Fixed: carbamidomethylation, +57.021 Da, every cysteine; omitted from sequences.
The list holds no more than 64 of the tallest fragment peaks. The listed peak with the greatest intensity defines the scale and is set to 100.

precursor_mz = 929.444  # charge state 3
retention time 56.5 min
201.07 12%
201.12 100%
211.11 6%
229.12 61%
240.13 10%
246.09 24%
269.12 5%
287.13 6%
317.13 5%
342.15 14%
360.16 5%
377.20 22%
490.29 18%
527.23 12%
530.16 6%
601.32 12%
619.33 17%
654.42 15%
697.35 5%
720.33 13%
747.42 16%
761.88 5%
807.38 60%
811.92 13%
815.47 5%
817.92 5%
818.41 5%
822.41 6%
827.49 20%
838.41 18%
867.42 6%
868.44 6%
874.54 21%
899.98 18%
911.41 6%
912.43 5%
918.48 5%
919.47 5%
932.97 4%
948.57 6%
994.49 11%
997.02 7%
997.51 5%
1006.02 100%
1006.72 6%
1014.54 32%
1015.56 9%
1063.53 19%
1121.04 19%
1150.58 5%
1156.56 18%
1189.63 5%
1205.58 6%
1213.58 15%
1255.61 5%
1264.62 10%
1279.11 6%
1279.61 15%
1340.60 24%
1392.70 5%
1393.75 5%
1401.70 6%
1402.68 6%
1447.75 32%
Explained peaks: 201.12 [a2], 211.11 [b2-H2O], 229.12 [b2], 246.09 [internal MN], 317.13 [internal MNA], 342.15 [b3-H2O], 360.16 [b3], 377.20 [y3], 490.29 [y4], 527.23 [b5-H2O], 601.32 [y5-H2O], 619.33 [y5], 747.42 [y6], 899.98 [y15++], 997.02 [y17-H2O++], 997.51 [y17-NH3++], 1006.02 [y17++], 1063.53 [y18++], 1121.04 [y19++], 1156.56 [y20++], 1189.63 [y10], 1213.58 [y21++], 1255.61 [b22++], 1279.11 [y22++], 1279.61 [y22++ isotope], 1401.70 [y12]
Call: EVMNADDPDLQRPDEEAIKEITEK selected as M+1
Conf.: 90%
PTMs: none; Formula: C116H189N31O46S; Share of listed intensity explained: 56%; Backbone bonds with an ion: 14 of 23; Precursor neutral mass: 2785.310 Da (M+1 peak); Order taken from the database: E1-V2, P8-D9, L10-R12, P13-D14, E15-I18, E23-K24

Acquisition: The sample was prepared from Homo sapiens. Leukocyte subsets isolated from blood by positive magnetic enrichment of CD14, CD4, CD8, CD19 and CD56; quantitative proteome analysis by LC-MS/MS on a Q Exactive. Cleaved with trypsin. How were the ions fragmented? By HCD.